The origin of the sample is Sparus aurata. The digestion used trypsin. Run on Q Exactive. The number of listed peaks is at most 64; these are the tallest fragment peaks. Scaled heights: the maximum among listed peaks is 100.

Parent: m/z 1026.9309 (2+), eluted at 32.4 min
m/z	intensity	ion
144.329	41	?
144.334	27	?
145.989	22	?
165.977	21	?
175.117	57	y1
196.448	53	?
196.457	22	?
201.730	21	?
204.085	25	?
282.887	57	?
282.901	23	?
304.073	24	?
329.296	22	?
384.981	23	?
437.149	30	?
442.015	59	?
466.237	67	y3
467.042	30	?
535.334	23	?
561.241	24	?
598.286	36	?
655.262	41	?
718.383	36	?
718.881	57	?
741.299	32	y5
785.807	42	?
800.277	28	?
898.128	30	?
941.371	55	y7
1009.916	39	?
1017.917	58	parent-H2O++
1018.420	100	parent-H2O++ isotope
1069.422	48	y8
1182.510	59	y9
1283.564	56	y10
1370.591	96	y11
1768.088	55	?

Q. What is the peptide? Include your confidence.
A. EAEESHSTLQAEC[Carbamidomethyl]DQYR
Posterior probability: 99%
Not ruled out: none